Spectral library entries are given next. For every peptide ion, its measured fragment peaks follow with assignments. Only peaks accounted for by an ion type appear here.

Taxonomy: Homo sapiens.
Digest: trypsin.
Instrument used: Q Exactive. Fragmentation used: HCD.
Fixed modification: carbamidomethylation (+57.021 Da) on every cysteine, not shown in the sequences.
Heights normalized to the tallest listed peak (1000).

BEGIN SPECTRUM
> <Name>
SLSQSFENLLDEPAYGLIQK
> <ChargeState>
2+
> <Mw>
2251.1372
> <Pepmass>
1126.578
MZ & Height & annotation \\
169.097 & 82 & internal-PA \\
173.129 & 328 & a2 \\
198.087 & 96 & internal-SQ-H2O \\
200.139 & 99 & internal-NL-CO \\
201.123 & 421 & b2 \\
216.098 & 390 & internal-SQ \\
228.134 & 266 & internal-NL \\
242.149 & 207 & internal-IQ \\
257.160 & 191 & y2-H2O \\
258.144 & 350 & y2-NH3 \\
275.171 & 283 & y2 \\
303.130 & 253 & internal-SQS \\
388.255 & 365 & y3 \\
501.335 & 90 & y4 \\
558.362 & 512 & y5 \\
615.349 & 240 & internal-PAYGLI \\
721.424 & 348 & y6 \\
889.512 & 1000 & y8 \\
1000.538 & 90 & y9-H2O \\
1018.560 & 312 & y9 \\
1133.580 & 496 & y10 \\
1246.665 & 569 & y11 \\
1473.787 & 184 & y13 \\
1836.942 & 90 & y16 \\
END SPECTRUM
Match confidence: high, 99%

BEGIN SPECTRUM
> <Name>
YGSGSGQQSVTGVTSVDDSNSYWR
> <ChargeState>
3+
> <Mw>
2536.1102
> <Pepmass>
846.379
MZ & Height & annotation \\
175.119 & 506 & y1 \\
187.108 & 129 & internal-SV \\
201.124 & 135 & internal-VT \\
216.100 & 132 & internal-QS \\
240.135 & 144 & internal-VTG-H2O \\
258.145 & 132 & internal-VTG \\
361.197 & 245 & y2 \\
524.264 & 144 & y3 \\
611.300 & 161 & y4 \\
725.344 & 156 & y5 \\
812.367 & 491 & y6 \\
927.393 & 457 & y7 \\
1042.421 & 1000 & y8 \\
1141.488 & 290 & y9 \\
1228.513 & 391 & y10 \\
1329.572 & 388 & y11 \\
END SPECTRUM
Match confidence: high, 99%